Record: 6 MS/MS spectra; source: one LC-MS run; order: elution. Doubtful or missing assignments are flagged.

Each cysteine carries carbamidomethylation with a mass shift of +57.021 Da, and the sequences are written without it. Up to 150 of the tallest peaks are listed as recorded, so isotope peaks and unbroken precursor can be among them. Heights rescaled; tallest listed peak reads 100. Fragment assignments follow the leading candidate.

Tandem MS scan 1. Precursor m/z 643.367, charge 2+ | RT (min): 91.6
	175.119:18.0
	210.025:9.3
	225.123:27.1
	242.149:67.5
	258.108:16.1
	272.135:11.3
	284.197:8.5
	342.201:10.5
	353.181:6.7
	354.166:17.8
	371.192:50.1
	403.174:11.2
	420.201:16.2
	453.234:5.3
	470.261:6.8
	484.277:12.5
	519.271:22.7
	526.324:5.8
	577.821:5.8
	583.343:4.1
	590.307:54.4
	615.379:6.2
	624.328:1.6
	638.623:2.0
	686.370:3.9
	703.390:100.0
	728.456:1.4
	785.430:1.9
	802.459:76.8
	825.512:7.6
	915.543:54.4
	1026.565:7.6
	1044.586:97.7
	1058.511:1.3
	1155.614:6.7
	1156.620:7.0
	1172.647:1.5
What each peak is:
  175.119 y1+
  225.123 b2-NH3+
  242.149 b2+
  258.108 internal QE
  272.135 y2-NH3+
  284.197 internal VIA
  342.201 internal ELV
  353.181 b3-H2O+
  354.166 b3-NH3+
  371.192 b3+
  403.174 y3-NH3+
  420.201 y3+
  470.261 internal QELV
  484.277 b4+
  519.271 y4+
  577.821 y10-H2O++
  583.343 b5+
  590.307 y5+
  686.370 y6-NH3+
  703.390 y6+
  785.430 y7-NH3+
  802.459 y7+
  915.543 y8+
  1044.586 y9+
  1155.614 y10-NH3+
  1156.620 y10-NH3+ isotope
  1172.647 y10+
Top candidate: LQELVIAVMNR, probability 99%
Intensity explained: 94% | Cleavages seen: 9 of 10 | Source protein: trypsin (LOC101448046, M4V2E4)

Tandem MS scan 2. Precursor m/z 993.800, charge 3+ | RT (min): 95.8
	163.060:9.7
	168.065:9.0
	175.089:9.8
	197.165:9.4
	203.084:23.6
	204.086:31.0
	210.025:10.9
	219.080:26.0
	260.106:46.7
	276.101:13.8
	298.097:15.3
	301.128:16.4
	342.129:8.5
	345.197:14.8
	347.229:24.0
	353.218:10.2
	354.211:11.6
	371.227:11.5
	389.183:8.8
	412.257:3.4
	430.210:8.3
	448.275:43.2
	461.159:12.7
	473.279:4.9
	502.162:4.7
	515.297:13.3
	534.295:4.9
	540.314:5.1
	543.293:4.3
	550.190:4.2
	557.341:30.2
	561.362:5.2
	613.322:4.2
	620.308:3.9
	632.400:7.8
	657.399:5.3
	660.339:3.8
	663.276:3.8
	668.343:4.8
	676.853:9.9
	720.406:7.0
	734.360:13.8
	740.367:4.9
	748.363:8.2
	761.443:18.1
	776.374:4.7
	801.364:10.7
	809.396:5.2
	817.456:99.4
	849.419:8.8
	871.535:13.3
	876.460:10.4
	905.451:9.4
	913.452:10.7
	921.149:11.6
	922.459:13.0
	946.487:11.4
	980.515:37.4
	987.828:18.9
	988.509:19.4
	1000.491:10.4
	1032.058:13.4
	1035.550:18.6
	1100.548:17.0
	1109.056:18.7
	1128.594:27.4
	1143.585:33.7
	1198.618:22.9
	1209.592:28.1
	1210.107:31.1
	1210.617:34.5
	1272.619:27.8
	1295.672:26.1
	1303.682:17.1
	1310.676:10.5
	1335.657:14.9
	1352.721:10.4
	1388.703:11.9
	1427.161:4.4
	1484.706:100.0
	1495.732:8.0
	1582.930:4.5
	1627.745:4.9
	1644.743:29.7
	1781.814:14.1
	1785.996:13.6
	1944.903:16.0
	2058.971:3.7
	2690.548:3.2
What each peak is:
  276.101 internal GSM
  342.129 internal PDE
  353.218 b3-H2O+
  371.227 b3+
  389.183 internal GSML
  461.159 internal YHC
  502.162 internal CPDE
  534.295 b4+
  540.314 y5-NH3+
  557.341 y5+
  660.339 b6-H2O+
  668.343 b11++
  720.406 y6+
  748.363 b12++
  809.396 b7+
  817.456 y7+
  905.451 b8-NH3+
  922.459 b8+
  980.515 y8+
  1035.550 b9+
  1143.585 y9+
  1198.618 b10+
  1272.619 y10+
  1335.657 b11+
  1484.706 y12+
  1495.732 b12+
  1644.743 y13+
  1781.814 y14+
Top candidate: KLEYGSMLIYHCPDEYYPYPALTR, probability 90%
Intensity explained: 40% | Cleavages seen: 14 of 23 | Source protein: C3/C5 convertase (LOC106602980, A0A1S3RH23)

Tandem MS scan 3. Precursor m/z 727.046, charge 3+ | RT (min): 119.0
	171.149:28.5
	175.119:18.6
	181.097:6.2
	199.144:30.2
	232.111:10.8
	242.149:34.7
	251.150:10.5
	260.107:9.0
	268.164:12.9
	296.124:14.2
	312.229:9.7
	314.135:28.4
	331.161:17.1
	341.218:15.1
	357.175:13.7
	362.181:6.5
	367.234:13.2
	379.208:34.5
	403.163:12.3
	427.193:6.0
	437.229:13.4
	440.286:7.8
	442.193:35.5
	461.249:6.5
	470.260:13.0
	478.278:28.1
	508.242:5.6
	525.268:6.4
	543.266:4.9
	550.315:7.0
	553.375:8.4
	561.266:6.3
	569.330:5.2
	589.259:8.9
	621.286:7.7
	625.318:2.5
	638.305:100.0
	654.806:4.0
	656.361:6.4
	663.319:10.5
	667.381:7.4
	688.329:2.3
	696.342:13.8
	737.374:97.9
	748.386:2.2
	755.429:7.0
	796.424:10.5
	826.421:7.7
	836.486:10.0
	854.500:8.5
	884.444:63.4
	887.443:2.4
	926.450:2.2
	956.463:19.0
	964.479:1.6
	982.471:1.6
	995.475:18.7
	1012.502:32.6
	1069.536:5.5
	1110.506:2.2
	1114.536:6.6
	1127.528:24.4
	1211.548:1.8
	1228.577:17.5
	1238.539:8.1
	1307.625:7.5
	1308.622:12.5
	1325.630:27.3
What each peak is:
  171.149 a2+
  175.119 y1+
  199.144 b2+
  232.111 internal VC-CO
  242.149 internal LQ
  260.107 internal VC
  296.124 internal PTD-H2O
  312.229 b3+
  314.135 internal PTD
  341.218 internal VLQ
  357.175 internal QLD
  362.181 y3-NH3+
  379.208 y3+
  440.286 b4+
  442.193 internal PTDQ
  461.249 y4-NH3+
  470.260 internal LQLD
  478.278 y4+
  553.375 b5+
  589.259 internal PTDQF
  621.286 y5-NH3+
  638.305 y5+
  654.806 y11-NH3++
  663.319 y11++
  688.329 internal PTDQFV
  737.374 y6+
  755.429 b7+
  836.486 b8-H2O+
  854.500 b8+
  884.444 y7+
  995.475 y8-NH3+
  1012.502 y8+
  1110.506 y9-NH3+
  1127.528 y9+
  1211.548 y10-NH3+
  1228.577 y10+
  1307.625 y11-H2O+
  1325.630 y11+
Top candidate: VVLQLDSVPTDQFVCVGFR, probability 99%
Intensity explained: 77% | Cleavages seen: 15 of 18 | Source protein: Complement C5 isoform X1 (c5, A0A1S3PRG9)

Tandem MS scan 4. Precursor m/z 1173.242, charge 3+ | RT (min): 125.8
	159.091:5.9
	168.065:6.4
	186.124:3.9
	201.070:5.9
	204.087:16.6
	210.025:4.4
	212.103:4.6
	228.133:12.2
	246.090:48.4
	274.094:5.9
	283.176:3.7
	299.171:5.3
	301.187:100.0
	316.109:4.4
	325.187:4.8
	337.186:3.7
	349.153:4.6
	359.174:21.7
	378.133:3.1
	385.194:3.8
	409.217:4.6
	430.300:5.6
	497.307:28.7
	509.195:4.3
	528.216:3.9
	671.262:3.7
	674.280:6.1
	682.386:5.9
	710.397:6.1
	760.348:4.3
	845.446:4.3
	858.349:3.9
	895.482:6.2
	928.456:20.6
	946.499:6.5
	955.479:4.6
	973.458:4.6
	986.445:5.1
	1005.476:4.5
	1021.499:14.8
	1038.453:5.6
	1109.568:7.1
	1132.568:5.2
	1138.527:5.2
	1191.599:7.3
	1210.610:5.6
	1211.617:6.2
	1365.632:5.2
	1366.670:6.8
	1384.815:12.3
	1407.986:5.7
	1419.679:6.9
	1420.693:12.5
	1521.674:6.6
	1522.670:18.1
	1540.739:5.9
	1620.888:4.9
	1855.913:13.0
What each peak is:
  186.124 y2-H2O+
  228.133 internal NL
  246.090 b2+
  283.176 y3-H2O+
  299.171 internal NLA
  301.187 y3+
  325.187 internal QPV
  359.174 b3+
  497.307 y5+
  528.216 b5-NH3+
  674.280 b6+
  682.386 y7+
  845.446 y8+
  946.499 y9+
  973.458 b9+
  1021.499 y18-H2O++
  1109.568 y10+
  1210.610 y11+
  1211.617 y11+ isotope
  1540.739 y14+
Top candidate: MNLADEISVVQEEYKVEVCATYTYGQPVPGK, probability 90%
Intensity explained: 54% | Cleavages seen: 12 of 30 | Source protein: Alpha-2-macroglobulin (LOC106580921, A0A1S3NRT6)

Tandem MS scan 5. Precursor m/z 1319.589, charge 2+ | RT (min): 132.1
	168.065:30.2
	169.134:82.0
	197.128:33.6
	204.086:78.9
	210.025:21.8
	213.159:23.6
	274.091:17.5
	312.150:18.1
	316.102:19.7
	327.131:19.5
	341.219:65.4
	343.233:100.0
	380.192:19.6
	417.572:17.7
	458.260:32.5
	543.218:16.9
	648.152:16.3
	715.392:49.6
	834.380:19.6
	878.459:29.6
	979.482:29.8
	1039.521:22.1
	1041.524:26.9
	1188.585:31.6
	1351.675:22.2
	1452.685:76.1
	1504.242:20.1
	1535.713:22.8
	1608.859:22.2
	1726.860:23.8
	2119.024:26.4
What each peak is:
  327.131 b4+
  343.233 y3+
  458.260 y4+
  715.392 y7+
  878.459 y8+
  1041.524 y9+
  1188.585 y10+
  1351.675 y11+
  1452.685 y12+
Top candidate: DGGPVADDADCITYFYYSAVDPVK, probability 90%
Intensity explained: 37% | Cleavages seen: 9 of 23 | Source protein: ferroxidase (cp, A0A1S3KL83)

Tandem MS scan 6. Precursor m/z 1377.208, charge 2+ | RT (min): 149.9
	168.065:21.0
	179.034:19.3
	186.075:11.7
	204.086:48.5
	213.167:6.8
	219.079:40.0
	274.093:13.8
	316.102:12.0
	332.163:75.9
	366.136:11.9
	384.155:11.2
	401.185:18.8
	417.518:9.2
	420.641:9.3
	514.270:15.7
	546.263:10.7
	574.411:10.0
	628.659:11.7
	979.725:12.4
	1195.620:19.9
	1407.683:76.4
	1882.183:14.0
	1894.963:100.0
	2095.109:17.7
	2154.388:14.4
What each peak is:
  219.079 b2+
  332.163 b3+
  1195.620 y10+
  1407.683 y12+
  1894.963 y17+
  2095.109 y19+
Top candidate: M[Oxidation]AILDVSLPSGFVPDYTSLNELLSR, probability 60%

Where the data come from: The sample is from Salmo salar. Conditions of this sample: material: blood plasma. The protein sample was treated with trypsin for digestion. Spectra were acquired on Q Exactive.